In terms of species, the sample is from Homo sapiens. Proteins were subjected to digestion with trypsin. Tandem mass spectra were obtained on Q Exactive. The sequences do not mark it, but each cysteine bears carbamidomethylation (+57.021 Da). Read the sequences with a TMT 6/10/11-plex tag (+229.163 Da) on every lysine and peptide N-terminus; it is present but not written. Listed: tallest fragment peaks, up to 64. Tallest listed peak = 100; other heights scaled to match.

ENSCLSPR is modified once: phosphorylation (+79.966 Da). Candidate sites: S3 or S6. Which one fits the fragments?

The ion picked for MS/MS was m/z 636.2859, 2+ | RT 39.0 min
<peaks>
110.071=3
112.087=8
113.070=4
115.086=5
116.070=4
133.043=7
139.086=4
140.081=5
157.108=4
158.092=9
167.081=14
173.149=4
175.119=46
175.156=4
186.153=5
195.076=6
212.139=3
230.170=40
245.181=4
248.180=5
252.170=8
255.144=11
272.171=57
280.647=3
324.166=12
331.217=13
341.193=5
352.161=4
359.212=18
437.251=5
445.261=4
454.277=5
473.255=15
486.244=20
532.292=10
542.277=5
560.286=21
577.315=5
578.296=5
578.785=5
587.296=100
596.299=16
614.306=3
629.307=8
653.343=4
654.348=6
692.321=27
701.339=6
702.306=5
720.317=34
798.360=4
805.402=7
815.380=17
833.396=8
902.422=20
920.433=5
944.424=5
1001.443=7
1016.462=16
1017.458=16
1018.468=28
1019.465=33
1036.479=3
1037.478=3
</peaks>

With the modification on S6 there is a fit to b3 at 560.286, b4 at 720.317 and b5 at 833.396; with it on S3 there is not. The modified residue is S6: ENSCLS(ph)PR.

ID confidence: 0.99
Peak labels:
m/z 587.296: p-H3PO4²⁺
m/z 272.171: y2
m/z 175.119: y1
m/z 230.170: whole tag
m/z 720.317: b4
m/z 692.321: a4
m/z 560.286: b3
m/z 902.422: b6-H3PO4
m/z 359.212: b1
m/z 473.255: b2
m/z 331.217: a1
m/z 255.144: y2-NH3
m/z 532.292: a3
m/z 158.092: y1-NH3
m/z 833.396: b5
m/z 112.087: imm. R-NH3
m/z 133.043: imm. C(cam)
m/z 805.402: a5
m/z 701.339: y6-H3PO4
m/z 702.306: b4-H2O
m/z 454.277: y4-H3PO4
m/z 542.277: b3-H2O
m/z 341.193: y3-H3PO4
m/z 445.261: a2
m/z 157.108: y1-H2O
m/z 614.306: y5-H3PO4